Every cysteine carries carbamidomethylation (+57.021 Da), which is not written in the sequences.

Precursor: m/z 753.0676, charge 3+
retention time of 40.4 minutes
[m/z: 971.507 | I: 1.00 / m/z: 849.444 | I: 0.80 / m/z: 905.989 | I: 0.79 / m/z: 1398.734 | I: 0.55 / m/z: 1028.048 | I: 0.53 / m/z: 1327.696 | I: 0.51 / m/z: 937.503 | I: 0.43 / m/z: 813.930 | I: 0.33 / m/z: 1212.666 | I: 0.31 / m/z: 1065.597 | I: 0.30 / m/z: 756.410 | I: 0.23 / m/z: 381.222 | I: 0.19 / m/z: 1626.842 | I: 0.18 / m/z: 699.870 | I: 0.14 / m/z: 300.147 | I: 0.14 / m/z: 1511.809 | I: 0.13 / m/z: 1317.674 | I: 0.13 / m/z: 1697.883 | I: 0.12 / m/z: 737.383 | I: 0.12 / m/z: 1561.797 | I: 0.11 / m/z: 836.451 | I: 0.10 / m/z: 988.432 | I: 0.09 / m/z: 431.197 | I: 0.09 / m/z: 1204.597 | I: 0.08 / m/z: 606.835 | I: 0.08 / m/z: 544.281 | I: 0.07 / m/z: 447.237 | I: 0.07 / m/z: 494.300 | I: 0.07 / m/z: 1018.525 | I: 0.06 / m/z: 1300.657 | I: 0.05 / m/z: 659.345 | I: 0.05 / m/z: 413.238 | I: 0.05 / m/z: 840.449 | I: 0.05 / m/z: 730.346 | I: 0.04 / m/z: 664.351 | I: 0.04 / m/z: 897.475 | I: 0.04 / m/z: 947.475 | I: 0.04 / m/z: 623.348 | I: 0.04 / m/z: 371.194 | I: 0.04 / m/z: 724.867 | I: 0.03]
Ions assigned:
371.194: int. ADLA
431.197: int. MLAD
494.300: y4
606.835: y10²⁺
623.348: y5
664.351: y11²⁺
699.870: y12²⁺
737.383: y6
756.410: y13²⁺
813.930: y14²⁺
836.451: y7
849.444: y15²⁺
897.475: y16-NH3²⁺
905.989: y16²⁺
937.503: y8
971.507: y17²⁺
1028.048: y18²⁺
1065.597: y9
1212.666: y10
1327.696: y11
1398.734: y12
1511.809: y13
1626.842: y14
1697.883: y15
Assignment: TTIMLADLADFKTVNEIYAK, 99%
Chemical formula: C102H165N23O32S
Theoretical neutral mass: 2256.1712 Da
Precursor mass error: +4.3 ppm
Share of listed intensity explained: 85%
Backbone bonds with an ion: 15 of 19
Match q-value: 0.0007
Precursor neutral mass: 2256.181 Da
Residues the ladder does not order: I17-K20

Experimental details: The sample analysed here came from Arabidopsis thaliana. Experimental condition: strain: Col-0; time: 2.5 weeks growth; medium: soil, 16 hour photoperiod. enzyme=trypsin. MS/MS acquired on Q Exactive.